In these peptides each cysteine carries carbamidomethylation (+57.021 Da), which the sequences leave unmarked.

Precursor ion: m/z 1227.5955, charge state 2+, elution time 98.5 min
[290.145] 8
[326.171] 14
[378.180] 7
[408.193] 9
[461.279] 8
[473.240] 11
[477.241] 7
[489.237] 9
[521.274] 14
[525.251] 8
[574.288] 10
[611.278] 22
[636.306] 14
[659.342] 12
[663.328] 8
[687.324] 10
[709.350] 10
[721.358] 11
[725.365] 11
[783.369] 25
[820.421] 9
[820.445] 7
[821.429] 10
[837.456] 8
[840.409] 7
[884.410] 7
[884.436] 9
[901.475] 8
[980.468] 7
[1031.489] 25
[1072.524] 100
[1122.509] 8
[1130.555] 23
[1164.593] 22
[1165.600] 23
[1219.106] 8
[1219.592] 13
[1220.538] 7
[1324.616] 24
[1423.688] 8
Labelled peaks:
290.145 y2 +DR
611.278 y5 +SFS
837.456 y7 +II
1164.593 y10 +PTE
1324.616 y11 +C
1423.688 y12 +V
1072.524 y18^2
408.193 b3 +FYP
521.274 b4 +L
636.306 b5 +D
783.369 b6 +F
884.410 b7 +T
1031.489 b8 +F
1130.555 b9 +V
820.421 y7-NH3
574.288 y10-NH3^2
326.171 int. PLD
461.279 int. IISF
473.240 int. PLDF
489.237 int. YPLD
721.358 int. PLDFTF
1165.600 y10 13C
Matches: {"FYPLDFTFVCPTEIISFSDR": "99%"}
Mods: only the fixed ones
Molecular formula: C116H164N24O33S
Monoisotopic mass: 2453.1613 Da
Precursor mass error: +6.2 ppm
Share of listed intensity explained: 72%
Cleavages seen: 12 of 19
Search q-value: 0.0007
Residues whose order the peaks leave open: F1-Y2, P11-E13, S16-S18, D19-R20

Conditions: This one is from Adineta vaga. The sample: material: whole animal soluble protein extract. Cleaved with trypsin. The mass spectrometer was timsTOF Pro.